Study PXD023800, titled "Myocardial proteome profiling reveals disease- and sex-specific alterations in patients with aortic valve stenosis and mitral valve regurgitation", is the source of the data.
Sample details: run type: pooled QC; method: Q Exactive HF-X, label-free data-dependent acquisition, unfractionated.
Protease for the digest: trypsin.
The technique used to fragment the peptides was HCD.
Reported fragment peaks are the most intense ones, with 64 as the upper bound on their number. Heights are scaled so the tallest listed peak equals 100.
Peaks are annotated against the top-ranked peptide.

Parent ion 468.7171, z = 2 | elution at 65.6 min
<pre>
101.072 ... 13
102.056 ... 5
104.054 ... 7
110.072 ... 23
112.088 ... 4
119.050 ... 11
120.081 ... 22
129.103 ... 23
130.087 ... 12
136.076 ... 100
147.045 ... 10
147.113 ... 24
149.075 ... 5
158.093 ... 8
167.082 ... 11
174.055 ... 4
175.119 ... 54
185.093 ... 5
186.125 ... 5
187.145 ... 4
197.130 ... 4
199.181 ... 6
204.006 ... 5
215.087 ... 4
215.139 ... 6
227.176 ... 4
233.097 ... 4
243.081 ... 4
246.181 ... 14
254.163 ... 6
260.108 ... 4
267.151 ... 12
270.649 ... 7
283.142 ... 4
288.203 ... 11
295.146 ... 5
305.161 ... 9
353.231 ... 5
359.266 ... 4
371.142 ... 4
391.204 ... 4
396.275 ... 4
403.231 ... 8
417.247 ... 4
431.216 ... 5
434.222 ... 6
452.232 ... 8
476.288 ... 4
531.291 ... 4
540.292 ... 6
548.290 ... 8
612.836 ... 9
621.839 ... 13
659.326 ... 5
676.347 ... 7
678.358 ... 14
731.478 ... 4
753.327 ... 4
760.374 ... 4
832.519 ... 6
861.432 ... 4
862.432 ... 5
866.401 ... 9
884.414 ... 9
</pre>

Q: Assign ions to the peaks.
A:
y1	175.119
y2	288.203
y3	417.247
y4	548.290
y5	676.347
y1-NH3	158.093
y5-NH3	659.326
b2-H2O	243.081
b3-H2O	371.142
a1	102.056
a2	233.097
imm. Q	101.072
imm. M	104.054
imm. R-NH3	112.088

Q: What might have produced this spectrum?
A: EMQMELR
Probability: 99%
Could also be: none

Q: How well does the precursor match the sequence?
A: From the calculated m/z, 468.7175, an error of -0.9 ppm follows.

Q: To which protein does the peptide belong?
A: Serine/threonine/tyrosine-interacting-like protein 2 (STYXL2, Q5VZP5), residues 842 to 848.

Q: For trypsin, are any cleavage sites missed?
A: None.

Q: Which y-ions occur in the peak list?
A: y1, y2, y3, y4 and y5.